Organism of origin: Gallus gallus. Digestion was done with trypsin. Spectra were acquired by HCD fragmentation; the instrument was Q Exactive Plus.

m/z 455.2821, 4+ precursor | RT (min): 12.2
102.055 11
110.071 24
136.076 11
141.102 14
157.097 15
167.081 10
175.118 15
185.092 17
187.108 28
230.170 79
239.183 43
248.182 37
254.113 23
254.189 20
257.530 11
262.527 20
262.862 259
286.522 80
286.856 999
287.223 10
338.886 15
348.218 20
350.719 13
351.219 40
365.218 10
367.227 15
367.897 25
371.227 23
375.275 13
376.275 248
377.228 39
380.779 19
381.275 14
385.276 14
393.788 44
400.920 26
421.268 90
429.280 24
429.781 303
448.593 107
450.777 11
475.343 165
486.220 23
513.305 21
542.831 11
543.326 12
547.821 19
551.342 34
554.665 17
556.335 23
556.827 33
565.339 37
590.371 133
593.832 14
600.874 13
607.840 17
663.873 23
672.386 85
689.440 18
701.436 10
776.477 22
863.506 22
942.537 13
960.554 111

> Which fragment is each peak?
286.856 b3³⁺, 429.781 b3²⁺, 376.275 y1, 475.343 y2, 590.371 y3, 960.554 y7, 448.593 b8³⁺, 421.268 b3-NH3²⁺, 672.386 b8²⁺, 230.170 cleaved tag, 377.228 b6³⁺, 565.339 b6²⁺, 556.827 b6-NH3²⁺, 187.108 int SV, 486.220 int PSSVD, 663.873 b8-NH3²⁺, 556.335 b6-H2O²⁺, 863.506 y6, 776.477 y5, 513.305 b5-NH3²⁺, 348.218 b5³⁺, 689.440 y4, 185.092 int PS, 157.097 int PS-CO, 942.537 y7-H2O, 450.777 parent-H2O⁴⁺, 167.081 int PS-H2O

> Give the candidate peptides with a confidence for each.
[TMT6plex]-RK[TMT6plex]DPSSVDVK[TMT6plex]
Confidence: very strong

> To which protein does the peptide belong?
Tyrosine-protein phosphatase non-receptor type 1 (PTPN1, O13016), residues 238 to 247.

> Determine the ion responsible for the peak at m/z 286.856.
m/z 286.856, ion b3³⁺, the first 3 residues (RKD), charge 3+.

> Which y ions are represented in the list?
y1, y2, y3, y4, y5, y6 and y7.